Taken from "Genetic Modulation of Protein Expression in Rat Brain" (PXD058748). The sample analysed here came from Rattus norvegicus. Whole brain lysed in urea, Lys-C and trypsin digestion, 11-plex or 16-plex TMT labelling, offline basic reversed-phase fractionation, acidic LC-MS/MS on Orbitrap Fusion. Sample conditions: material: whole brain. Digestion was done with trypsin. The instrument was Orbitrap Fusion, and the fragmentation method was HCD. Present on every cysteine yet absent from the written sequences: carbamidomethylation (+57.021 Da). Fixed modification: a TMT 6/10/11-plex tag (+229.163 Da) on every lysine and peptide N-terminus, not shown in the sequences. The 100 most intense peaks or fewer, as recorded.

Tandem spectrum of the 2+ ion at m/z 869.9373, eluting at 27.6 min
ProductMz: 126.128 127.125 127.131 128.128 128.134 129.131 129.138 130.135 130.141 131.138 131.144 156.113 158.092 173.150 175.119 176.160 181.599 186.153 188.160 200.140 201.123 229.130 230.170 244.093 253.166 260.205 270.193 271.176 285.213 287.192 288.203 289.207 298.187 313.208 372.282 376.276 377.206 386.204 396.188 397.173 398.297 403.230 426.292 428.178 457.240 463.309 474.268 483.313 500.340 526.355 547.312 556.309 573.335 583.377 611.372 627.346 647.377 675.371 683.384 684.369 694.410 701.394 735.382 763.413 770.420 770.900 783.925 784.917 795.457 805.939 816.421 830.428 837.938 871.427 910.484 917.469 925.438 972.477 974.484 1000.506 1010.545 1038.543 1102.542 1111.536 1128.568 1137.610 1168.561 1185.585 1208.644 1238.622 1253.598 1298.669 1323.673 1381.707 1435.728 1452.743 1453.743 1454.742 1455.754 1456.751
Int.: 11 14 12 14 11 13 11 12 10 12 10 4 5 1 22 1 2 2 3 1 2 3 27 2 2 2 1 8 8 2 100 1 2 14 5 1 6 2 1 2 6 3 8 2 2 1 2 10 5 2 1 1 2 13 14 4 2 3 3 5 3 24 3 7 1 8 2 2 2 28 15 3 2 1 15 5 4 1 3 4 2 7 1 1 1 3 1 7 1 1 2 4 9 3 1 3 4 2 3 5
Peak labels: y1 +R (175.12), y2 +L (288.20), y3 +D (403.23), y4 +A (474.27), y5 +V (573.34), y6 +Q (701.39), y7 +D (816.42), y8 +T (917.47), b1 +M[Oxidation] (377.21), b3 +LG (547.31), b4 +Q (675.37), y1-NH3 (158.09), y2-H2O (270.19), y2-NH3 (271.18), y3-NH3 (386.20), y4-NH3 (457.24), y5-NH3 (556.31), y6-H2O (683.38), y6-NH3 (684.37), y9-CH4SO (1000.51), y10-CH4SO (1128.57), y11-CH4SO (1185.59), y12-CH4SO (1298.67), b2-CH4SO (426.29), b3-CH4SO (483.31), b4-CH4SO (611.37), b7-CH4SO (974.48), b8-CH4SO (1102.54), a4 (647.38), precursor-CH4SO²⁺ (837.94), intact tag (230.17), reporter (126.13), reporter (127.13), reporter (127.13), reporter (128.13), reporter (128.13), reporter (129.13), reporter (129.14), reporter (130.14), reporter (130.14), reporter (131.14), reporter (131.14), y2 iso1 (289.21)
Proposed peptide: M[Oxidation]LGQM[Oxidation]TDQVADLR
Posterior probability: 99%
Formula: C68[13C]4H124N19[15N]O25S2
Cleavages seen: 11 of 12
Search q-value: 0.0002
Source protein: Vinculin (Vcl, P85972)
Residues: 327-339
Species: Rattus norvegicus
Neutral mass: 1737.860 Da
Order not shown by the fragments: L2-G3